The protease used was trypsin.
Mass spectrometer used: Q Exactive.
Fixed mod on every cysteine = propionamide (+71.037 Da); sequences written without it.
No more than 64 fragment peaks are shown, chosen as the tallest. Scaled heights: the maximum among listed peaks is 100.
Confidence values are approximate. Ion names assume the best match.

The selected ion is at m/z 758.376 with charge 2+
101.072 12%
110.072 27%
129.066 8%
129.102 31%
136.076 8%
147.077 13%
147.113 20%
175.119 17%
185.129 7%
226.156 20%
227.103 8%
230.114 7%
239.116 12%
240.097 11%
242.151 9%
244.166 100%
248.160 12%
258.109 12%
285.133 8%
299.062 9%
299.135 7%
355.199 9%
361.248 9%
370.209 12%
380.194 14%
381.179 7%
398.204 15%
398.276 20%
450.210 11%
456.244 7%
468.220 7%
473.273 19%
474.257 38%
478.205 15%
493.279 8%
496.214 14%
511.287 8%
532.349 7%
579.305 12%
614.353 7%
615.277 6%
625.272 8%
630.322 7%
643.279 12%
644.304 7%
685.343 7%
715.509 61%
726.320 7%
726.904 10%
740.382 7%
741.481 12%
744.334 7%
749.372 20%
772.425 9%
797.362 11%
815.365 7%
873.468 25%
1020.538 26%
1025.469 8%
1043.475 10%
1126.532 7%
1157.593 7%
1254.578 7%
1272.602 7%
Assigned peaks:
* 147.11 = y1 +K
* 244.17 = y2 +P
* 473.27 = y4 +TQ
* 772.43 = y7 +ALD
* 873.47 = y8 +T
* 1020.54 = y9 +F
* 1157.59 = y10 +H
* 579.31 = y10^2
* 258.11 = b2 +EQ
* 496.21 = b4 +TH
* 643.28 = b5 +F
* 744.33 = b6 +T
* 815.37 = b7 +A
* 1043.48 = b9 +LD
* 1272.60 = b11 +TQ
* 129.10 = y1-H2O
* 226.16 = y2-H2O
* 355.20 = y3-NH3
* 456.24 = y4-NH3
* 685.34 = y12-NH3^2
* 240.10 = b2-H2O
* 478.21 = b4-H2O
* 625.27 = b5-H2O
* 726.32 = b6-H2O
* 797.36 = b7-H2O
* 1025.47 = b9-H2O
* 1126.53 = b10-H2O
* 1254.58 = b11-H2O
* 230.11 = a2
* 468.22 = a4
* 749.37 = prec-H2O^2
* 185.13 = internal AL
* 239.12 = internal TH
* 285.13 = internal HF
* 101.07 = immonium Q
* 110.07 = immonium H
Sequence: EQTHFTALDTQPK
Probability correct: 99%
Runners-up: nothing close
Molecular formula: C66H102N18O23
Intensity explained: 60%
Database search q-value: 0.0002